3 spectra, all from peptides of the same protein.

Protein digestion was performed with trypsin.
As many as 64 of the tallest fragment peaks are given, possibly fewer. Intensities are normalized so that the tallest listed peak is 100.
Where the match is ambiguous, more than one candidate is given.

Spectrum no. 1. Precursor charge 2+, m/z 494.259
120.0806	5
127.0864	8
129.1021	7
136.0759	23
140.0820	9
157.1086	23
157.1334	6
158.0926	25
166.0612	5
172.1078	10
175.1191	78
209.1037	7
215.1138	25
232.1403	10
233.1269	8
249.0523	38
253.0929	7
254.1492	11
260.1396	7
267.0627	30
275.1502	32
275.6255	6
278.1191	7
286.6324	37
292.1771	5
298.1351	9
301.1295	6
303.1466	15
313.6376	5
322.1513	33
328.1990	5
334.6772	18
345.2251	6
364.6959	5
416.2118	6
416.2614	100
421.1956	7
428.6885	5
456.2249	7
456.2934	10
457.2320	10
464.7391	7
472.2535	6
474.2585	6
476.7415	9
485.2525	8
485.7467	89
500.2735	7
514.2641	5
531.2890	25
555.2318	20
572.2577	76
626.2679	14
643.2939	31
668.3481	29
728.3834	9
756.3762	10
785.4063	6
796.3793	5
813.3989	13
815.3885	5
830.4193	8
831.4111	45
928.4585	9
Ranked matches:
- RYHDAIGR	0.99
What each peak is: y1 +R at 175.1191, y2 +G at 232.1403, y3 +I at 345.2251, y4 +A at 416.2614, y5 +D at 531.2890, y6 +H at 668.3481, y6^2+ at 334.6772, y7 +Y at 831.4111, y7^2+ at 416.2118, b3 +RYH at 457.2320, b4 +D at 572.2577, b4^2+ at 286.6324, b5 +A at 643.2939, b5^2+ at 322.1513, b6 +I at 756.3762, b7 +G at 813.3989, y1-18 at 157.1086, y1-17 at 158.0926, y2-17 at 215.1138, y3-17 at 328.1990, y5-17 at 514.2641, b2-17 at 303.1466, b4-17 at 555.2318, b4-17^2+ at 278.1191, b5-17 at 626.2679, b5-17^2+ at 313.6376, b7-17 at 796.3793, a2 at 292.1771, a6 at 728.3834, a7 at 785.4063, p-18^2+ at 485.2525, p-17^2+ at 485.7467, internal HD at 253.0929, internal YH at 301.1295, immonium Y at 136.0759

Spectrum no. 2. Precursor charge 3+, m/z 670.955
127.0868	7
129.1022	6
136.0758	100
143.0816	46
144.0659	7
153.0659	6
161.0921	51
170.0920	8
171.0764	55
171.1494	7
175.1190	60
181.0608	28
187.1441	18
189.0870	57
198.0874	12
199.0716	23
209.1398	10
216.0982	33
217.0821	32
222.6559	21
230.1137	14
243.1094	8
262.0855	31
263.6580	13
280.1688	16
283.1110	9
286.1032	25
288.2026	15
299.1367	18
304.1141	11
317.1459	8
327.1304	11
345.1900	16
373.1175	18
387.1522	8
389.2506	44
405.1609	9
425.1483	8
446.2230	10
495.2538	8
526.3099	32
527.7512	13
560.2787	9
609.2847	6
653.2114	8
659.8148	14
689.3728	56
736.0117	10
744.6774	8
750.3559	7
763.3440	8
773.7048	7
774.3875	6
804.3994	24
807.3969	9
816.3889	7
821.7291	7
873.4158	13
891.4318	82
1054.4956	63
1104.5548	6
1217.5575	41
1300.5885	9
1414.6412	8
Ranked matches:
- STDTQNM(ox)YYSDYHTIR	0.99
What each peak is: y1 +R at 175.1190, y2 +I at 288.2026, y3 +T at 389.2506, y4 +H at 526.3099, y4^2+ at 263.6580, y5 +Y at 689.3728, y5^2+ at 345.1900, y6 +D at 804.3994, y7 +S at 891.4318, y7^2+ at 446.2230, y8 +Y at 1054.4956, y8^2+ at 527.7512, y9 +Y at 1217.5575, y9^2+ at 609.2847, b2 +ST at 189.0870, b3 +D at 304.1141, b4 +T at 405.1609, y7-18 at 873.4158, y10-64 at 1300.5885, y11-64 at 1414.6412, b2-18 at 171.0764, b3-18 at 286.1032, b4-18 at 387.1522, a2 at 161.0921, internal TD-18 at 199.0716, internal TD at 217.0821, internal TQ at 230.1137, internal QN at 243.1094, internal NM(ox) at 262.0855, internal NM(ox)Y at 425.1483, immonium Y at 136.0758

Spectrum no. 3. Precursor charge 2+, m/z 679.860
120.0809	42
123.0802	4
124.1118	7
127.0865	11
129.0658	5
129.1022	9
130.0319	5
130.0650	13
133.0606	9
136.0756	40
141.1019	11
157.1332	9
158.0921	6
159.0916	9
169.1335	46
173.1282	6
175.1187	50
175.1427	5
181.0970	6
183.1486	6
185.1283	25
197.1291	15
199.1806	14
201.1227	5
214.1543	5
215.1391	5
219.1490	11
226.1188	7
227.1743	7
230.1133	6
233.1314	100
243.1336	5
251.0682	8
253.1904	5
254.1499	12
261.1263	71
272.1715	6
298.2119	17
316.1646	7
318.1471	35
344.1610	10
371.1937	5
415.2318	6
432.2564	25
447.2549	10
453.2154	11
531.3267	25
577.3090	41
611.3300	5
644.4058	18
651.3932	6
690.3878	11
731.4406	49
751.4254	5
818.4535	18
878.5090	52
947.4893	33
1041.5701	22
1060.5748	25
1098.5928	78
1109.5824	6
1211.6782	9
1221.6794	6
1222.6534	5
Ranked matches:
- M(ox)LGYFSLVGSLR	0.99
What each peak is: y1 +R at 175.1187, y4 +GSL at 432.2564, y5 +V at 531.3267, y6 +L at 644.4058, y7 +S at 731.4406, y8 +F at 878.5090, y9 +Y at 1041.5701, y10 +G at 1098.5928, y11 +L at 1211.6782, b2 +M(ox)L at 261.1263, b3 +G at 318.1471, y1-17 at 158.0921, y4-17 at 415.2318, b2-64 at 197.1291, b3-64 at 254.1499, a2 at 233.1314, internal SL-28 at 173.1282, internal SL at 201.1227, immonium F at 120.0809, immonium Y at 136.0756
Probably co-isolated: LAIIEQLPSFAR [z=2] - b2 at 185.1283, b3 at 298.2119, y5 at 577.3090, y6 at 690.3878, y7 at 818.4535, y8 at 947.4893, y9 at 1060.5748

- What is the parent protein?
  Eukaryotic translation initiation factor 3 subunit L (PTSG_10220, F2UQN3, Salpingoeca rosetta).

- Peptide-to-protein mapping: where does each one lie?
  MLGYFSLVGSLR (228-239), RYHDAIGR (288-295), STDTQNMYYSDYHTIR (305-320).

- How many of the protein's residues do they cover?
  In residues: 36 of 533, or 7%.